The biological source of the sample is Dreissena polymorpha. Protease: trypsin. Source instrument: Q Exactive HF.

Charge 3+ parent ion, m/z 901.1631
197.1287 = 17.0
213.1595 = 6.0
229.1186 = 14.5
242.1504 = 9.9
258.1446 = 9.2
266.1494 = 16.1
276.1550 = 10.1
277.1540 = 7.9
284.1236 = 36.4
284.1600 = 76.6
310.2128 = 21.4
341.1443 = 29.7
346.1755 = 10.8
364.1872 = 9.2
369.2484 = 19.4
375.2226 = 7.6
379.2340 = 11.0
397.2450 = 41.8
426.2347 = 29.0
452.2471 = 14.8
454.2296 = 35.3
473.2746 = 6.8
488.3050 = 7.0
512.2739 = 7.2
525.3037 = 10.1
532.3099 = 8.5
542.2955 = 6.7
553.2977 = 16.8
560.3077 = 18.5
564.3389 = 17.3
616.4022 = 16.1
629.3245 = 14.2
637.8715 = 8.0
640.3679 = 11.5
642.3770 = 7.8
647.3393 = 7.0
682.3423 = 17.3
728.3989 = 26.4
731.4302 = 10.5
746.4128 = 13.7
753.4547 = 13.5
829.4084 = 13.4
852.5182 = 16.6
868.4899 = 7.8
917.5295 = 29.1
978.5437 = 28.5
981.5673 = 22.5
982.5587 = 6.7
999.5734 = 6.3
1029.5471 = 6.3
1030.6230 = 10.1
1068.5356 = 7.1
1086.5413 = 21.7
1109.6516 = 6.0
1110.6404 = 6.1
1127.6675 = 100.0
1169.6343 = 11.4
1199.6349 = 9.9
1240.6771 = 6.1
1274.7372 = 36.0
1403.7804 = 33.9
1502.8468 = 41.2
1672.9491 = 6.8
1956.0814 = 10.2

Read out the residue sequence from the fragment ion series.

Precursor at m/z 901.1631 and 3+, hence neutral mass 2700.467 Da.

The y series goes from the C-terminus, and its starting value is water plus a proton (19.018):
y2 276.1550: +257.1372 = perhaps E + K, or R + T (order unknown)
y3 375.2226: +99.0676 = V
y4 488.3050: +113.0824 = L/I
y5 616.4022: +128.0972 = K
y6 731.4302: +115.0280 = D
y(n) 917.5295: +186.0993 = perhaps W, or S + V (order unknown)
y(n) 1030.6230: +113.0935 = L/I
y(n) 1127.6675: +97.0445 = P
y(n) 1274.7372: +147.0697 = F
y(n) 1403.7804: +129.0432 = E
y(n) 1502.8468: +99.0664 = V
y(n) 1672.9491: +170.1023 = perhaps A + V, or G + L/I (order unknown)
y(n) 1956.0814: +283.1323 = perhaps P + W (order unknown)
Subtract the last y ion from the whole peptide (MH+): 745.39 = a gap of unknown composition

b ladder (N-terminus first), start = proton (1.007):
b(n) 284.1600: +283.1527 = a gap of unknown composition
b(n) 397.2450: +113.0850 = L/I
b(n) 560.3077: +163.0627 = Y
b(n) 647.3393: +87.0316 = S
b(n) 746.4128: +99.0735 = V
b(n) 1086.5413: +340.1285 = a gap of unknown composition
b(n) 1199.6349: +113.0936 = L/I

Joining the ladders at b 1086.5413 and y 1672.9491: 57.01 = G

Result: <gap 283.1527>LYSV<gap 283.1323>GLVEFPL<gap 186.0993>DKLV<gap 257.1372>, incomplete where a mass is shown. L is written for L/I.

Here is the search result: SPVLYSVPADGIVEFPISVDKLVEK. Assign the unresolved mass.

SPV accounts for the 283.1527 gap (calc. 283.153).
PAD accounts for the 283.1323 gap (calc. 283.117).
SV accounts for the 186.0993 gap (calc. 186.100).
EK accounts for the 257.1372 gap (calc. 257.138).
The peptide's calculated mass is 2700.463 Da.

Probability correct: 0.99
Matched peaks: y2 = 276.16 | y3 = 375.22 | y4 = 488.31 | y5 = 616.40 | y6 = 731.43 | y8 = 917.53 | y9 = 1030.62 | y10 = 1127.67 | y10^2 = 564.34 | y11 = 1274.74 | y11^2 = 637.87 | y12 = 1403.78 | y13 = 1502.85 | y15 = 1672.95 | y18 = 1956.08 | y18^2 = 978.54 | b3 = 284.16 | b4 = 397.25 | b5 = 560.31 | b6 = 647.34 | b7 = 746.41 | b11 = 1086.54 | b12 = 1199.63 | y2-H2O = 258.14 | y10-H2O = 1109.65 | y10-NH3 = 1110.64 | b3-H2O = 266.15 | b4-H2O = 379.23 | b5-H2O = 542.30 | b6-H2O = 629.32 | b7-H2O = 728.40 | b11-H2O = 1068.54 | a4 = 369.25 | a5 = 532.31 | internal PV = 197.13 | internal VL = 213.16 | internal VE = 229.12 | internal LY = 277.15 | internal PAD = 284.12 | internal PVL = 310.21 | internal PADG = 341.14 | internal LYS-H2O = 346.18 | internal LYS = 364.19 | internal PADGI = 454.23 | internal PVLY = 473.27 | internal PISVD = 512.27 | internal PADGIV = 553.30 | internal PISVDK = 640.37